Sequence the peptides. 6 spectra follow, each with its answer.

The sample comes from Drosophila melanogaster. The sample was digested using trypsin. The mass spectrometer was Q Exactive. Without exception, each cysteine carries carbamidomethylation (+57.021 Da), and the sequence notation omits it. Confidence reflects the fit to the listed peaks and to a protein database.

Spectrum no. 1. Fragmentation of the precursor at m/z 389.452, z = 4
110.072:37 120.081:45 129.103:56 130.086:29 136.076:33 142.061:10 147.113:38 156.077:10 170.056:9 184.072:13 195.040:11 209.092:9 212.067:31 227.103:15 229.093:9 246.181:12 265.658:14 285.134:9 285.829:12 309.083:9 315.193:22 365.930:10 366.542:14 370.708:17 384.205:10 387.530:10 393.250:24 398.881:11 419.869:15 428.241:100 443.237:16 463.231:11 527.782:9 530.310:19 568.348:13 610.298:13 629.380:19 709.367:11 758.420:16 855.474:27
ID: NNNNNKPEVHFVK picked at isotope +1 (near certain)
Mods: none | Share of listed intensity explained: 78%
Interpreted peaks:
- imm. H, 110.072
- imm. F, 120.081
- y1-H2O, 129.103
- y1-NH3, 130.086
- y1, 147.113
- int(PE-H2O), 209.092
- b2-NH3, 212.067
- int(PE), 227.103
- b2, 229.093
- y2, 246.181
- y4^2+, 265.658
- int(HF), 285.134
- y7^3+, 285.829
- y5^2+, 315.193
- y9^3+, 366.542
- y6-H2O^2+, 370.708
- int(VHF), 384.205
- y3, 393.250
- y7^2+, 428.241
- int(PEVH), 463.231
- y4, 530.310
- int(PEVHF), 610.298
- y5, 629.380
- int(PEVHFV), 709.367
- y6, 758.420
- y7, 855.474

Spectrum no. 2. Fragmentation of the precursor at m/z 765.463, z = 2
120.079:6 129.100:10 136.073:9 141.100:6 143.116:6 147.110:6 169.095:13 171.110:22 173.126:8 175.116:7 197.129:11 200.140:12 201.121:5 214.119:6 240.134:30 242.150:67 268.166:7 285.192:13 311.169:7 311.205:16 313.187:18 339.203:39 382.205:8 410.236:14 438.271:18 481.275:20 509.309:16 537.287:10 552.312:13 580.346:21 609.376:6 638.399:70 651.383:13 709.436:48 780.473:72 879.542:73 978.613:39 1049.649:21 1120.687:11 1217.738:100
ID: VAAAPAAVVAAPAPVVR (near certain)
Mods: none | Share of listed intensity explained: 85%
Interpreted peaks:
- a2, 143.116
- b2, 171.110
- y1, 175.116
- int(PV), 197.129
- int(AAA), 214.119
- int(AAP), 240.134
- b3, 242.150
- int(APV), 268.166
- a4, 285.192
- b4, 313.187
- int(PAAV), 339.203
- b5, 410.236
- int(PAAVV), 438.271
- b6, 481.275
- int(PAAVVA), 509.309
- b7, 552.312
- y13^2+, 609.376
- y6, 638.399
- b8, 651.383
- y7, 709.436
- y8, 780.473
- y9, 879.542
- y10, 978.613
- y11, 1049.649
- y12, 1120.687
- y13, 1217.738

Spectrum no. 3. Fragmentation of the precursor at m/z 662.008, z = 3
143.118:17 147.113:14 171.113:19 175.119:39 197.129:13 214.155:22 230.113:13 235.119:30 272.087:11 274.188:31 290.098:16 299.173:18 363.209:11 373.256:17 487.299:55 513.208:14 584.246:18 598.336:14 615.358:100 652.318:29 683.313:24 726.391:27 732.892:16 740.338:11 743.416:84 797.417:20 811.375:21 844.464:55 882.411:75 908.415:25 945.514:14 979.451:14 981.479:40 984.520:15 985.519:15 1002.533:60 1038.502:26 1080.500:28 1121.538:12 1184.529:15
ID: VAQPHYDAVGTTQQNVVR picked at isotope +1 (near certain)
Mods: none | Share of listed intensity explained: 78%
Interpreted peaks:
- a2, 143.118
- b2, 171.113
- y1, 175.119
- int(TQ), 230.113
- int(PH), 235.119
- y2, 274.188
- b3, 299.173
- y3, 373.256
- y4, 487.299
- int(PHYD), 513.208
- int(PHYDA), 584.246
- y5-NH3, 598.336
- y5, 615.358
- int(PHYDAV), 683.313
- y6-NH3, 726.391
- y6, 743.416
- b7, 811.375
- y7, 844.464
- b8, 882.411
- y8, 945.514
- b9, 981.479
- y9-H2O, 984.520
- y9-H2O 13C, 985.519
- y9, 1002.533
- b10, 1038.502
- b11-H2O, 1121.538

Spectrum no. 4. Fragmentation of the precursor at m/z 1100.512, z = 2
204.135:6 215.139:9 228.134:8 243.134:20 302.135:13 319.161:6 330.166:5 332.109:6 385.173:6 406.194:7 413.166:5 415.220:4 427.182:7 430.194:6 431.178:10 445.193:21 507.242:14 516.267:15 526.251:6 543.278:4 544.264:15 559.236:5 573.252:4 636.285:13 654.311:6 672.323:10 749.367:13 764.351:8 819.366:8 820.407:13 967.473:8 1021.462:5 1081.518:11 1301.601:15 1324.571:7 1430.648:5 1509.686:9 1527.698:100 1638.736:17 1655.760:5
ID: LESDVQPEGYNFALETSDGK picked at isotope +1 (near certain)
Mods: none | Share of listed intensity explained: 90%
Interpreted peaks:
- y2, 204.135
- a2, 215.139
- int(VQ), 228.134
- b2, 243.134
- y3-NH3, 302.135
- y3, 319.161
- b3, 330.166
- int(ESD), 332.109
- y4, 406.194
- int(ALET), 415.220
- b4-H2O, 427.182
- int(SDVQ), 430.194
- int(ESDV), 431.178
- b4, 445.193
- y5, 507.242
- a5, 516.267
- b5-H2O, 526.251
- b5, 544.264
- y6, 636.285
- b6-H2O, 654.311
- b6, 672.323
- y7, 749.367
- y14^2+, 764.351
- y8, 820.407
- y9, 967.473
- y10, 1081.518
- y12, 1301.601
- y13, 1430.648
- y14-H2O, 1509.686
- y14, 1527.698
- y15-NH3, 1638.736
- y15, 1655.760

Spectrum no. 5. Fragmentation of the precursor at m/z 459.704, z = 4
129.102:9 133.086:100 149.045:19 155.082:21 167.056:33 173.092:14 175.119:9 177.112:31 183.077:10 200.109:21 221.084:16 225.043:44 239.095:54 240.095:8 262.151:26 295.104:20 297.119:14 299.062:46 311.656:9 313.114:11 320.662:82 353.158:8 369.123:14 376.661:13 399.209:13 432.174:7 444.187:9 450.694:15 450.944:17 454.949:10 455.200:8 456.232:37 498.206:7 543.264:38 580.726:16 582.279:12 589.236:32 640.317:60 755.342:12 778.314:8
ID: EANEHTNHFDPSGHSR picked at isotope +1 (very likely)
Mods: none | Share of listed intensity explained: 44%
Interpreted peaks:
- a2, 173.092
- y1, 175.119
- b2-H2O, 183.077
- y3^2+, 200.109
- y2, 262.151
- b3-H2O, 297.119
- y6-H2O^2+, 311.656
- y6^2+, 320.662
- int(HTN), 353.158
- y3, 399.209
- parent-H2O^4+, 454.949
- parent-NH3^4+, 455.200
- y4, 456.232
- y5, 543.264
- b10-H2O^2+, 589.236
- y6, 640.317
- y7, 755.342
- b7-H2O, 778.314

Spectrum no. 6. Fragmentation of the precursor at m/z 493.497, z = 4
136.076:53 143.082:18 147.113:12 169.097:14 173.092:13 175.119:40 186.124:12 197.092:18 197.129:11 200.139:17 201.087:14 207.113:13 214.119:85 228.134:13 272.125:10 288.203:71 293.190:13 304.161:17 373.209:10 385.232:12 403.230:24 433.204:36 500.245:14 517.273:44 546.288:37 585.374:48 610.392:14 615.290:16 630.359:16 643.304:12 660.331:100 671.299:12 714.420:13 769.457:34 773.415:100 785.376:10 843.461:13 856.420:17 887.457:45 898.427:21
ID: AEKEKNEYYGQLNDLR picked at isotope +1 (very likely)
Mods: none | Share of listed intensity explained: 28%
Interpreted peaks:
- imm. Y, 136.076
- a2, 173.092
- y1, 175.119
- b2, 201.087
- y2, 288.203
- y3, 403.230
- y4-NH3, 500.245
- y4, 517.273
- y5, 630.359
- b15^2+, 898.427